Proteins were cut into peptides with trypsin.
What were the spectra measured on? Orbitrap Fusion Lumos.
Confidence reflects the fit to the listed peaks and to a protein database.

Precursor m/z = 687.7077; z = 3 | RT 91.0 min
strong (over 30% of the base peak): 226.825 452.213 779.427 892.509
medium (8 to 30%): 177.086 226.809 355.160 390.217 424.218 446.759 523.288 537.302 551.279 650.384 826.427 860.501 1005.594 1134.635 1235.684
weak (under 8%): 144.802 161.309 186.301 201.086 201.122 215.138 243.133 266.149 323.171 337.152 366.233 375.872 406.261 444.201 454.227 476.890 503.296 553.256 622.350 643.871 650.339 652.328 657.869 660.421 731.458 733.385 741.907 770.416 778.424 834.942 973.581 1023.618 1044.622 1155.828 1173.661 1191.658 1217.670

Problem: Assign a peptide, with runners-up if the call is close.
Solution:
1. (+304.21)-TMLELLETPPAGEVVTG	0.99

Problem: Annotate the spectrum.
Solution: y2+ 177.086, int VT 201.122, int LE-CO 215.138, int LE 243.133, int PPA 266.149, int PPAG 323.171, int PAGE 355.160, b1+ 406.261, int PPAGE 452.213, int PAGEV 454.227, b2+ 537.302, int PPAGEV 551.279, b3+ 650.384, b4+ 779.427, y9+ 826.427, b5+ 892.509, b6+ 1005.594, b7+ 1134.635, b8-H2O+ 1217.670, b8+ 1235.684

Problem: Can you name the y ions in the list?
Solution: y2 and y9.